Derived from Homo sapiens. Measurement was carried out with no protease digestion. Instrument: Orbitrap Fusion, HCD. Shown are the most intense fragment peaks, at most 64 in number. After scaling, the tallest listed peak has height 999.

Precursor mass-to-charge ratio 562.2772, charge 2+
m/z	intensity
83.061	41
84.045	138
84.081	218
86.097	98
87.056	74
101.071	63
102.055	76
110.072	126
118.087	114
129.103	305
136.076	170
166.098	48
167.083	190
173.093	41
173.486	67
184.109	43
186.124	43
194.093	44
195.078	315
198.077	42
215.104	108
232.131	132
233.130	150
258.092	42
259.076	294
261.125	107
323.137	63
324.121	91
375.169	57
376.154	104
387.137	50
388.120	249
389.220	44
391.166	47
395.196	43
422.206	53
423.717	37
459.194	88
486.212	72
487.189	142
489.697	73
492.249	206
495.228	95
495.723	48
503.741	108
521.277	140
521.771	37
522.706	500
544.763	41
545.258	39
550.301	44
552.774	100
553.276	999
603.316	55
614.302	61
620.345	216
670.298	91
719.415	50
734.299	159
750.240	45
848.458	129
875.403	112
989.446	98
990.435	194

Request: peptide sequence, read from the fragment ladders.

The precursor's neutral mass is 1122.540 Da, given m/z 562.2772 and charge 2+.

y ladder, starting at 19.018 for water plus a proton, read from the C-terminus:
y1 118.087: +99.069 = V
y2 232.131: +114.044 = N
y3 395.196: +163.065 = Y
y4 492.249: +97.053 = P
y5 620.345: +128.096 = K
y6 719.415: +99.070 = V
y7 848.458: +129.043 = E
End of the y ladder to MH+: 275.09 = a gap that fits M(+15.99) + Q (order open)

What the steps support is [275.09 Da]EVKPYNV; they leave the rest open.

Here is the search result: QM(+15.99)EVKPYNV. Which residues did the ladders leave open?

QM(+15.99) accounts for the 275.09 gap (calc. 275.094).
The whole peptide comes to 1122.538 Da, against 1122.540 measured.

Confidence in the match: 99%
Peak assignments:
| m/z | ion |
|---|---|
| 84.045 | immonium E-H2O |
| 84.081 | immonium K-NH3 |
| 87.056 | immonium N |
| 101.071 | a1 |
| 102.055 | immonium E |
| 118.087 | y1 |
| 136.076 | immonium Y |
| 215.104 | y2-NH3 |
| 232.131 | y2 |
| 233.130 | internal PY-CO |
| 258.092 | b2-H2O |
| 259.076 | b2-NH3 |
| 261.125 | internal PY |
| 375.169 | internal PYN |
| 376.154 | internal M(+15.99)EV |
| 387.137 | b3-H2O |
| 388.120 | b3-NH3 |
| 389.220 | internal KPY |
| 395.196 | y3 |
| 487.189 | b4-NH3 |
| 492.249 | y4 |
| 495.228 | b8-NH3^2 |
| 503.741 | b8^2 |
| 553.276 | p-H2O^2 |
| 603.316 | y5-NH3 |
| 614.302 | b5-H2O |
| 620.345 | y5 |
| 719.415 | y6 |
| 848.458 | y7 |
| 875.403 | b7-NH3 |
| 989.446 | b8-NH3 |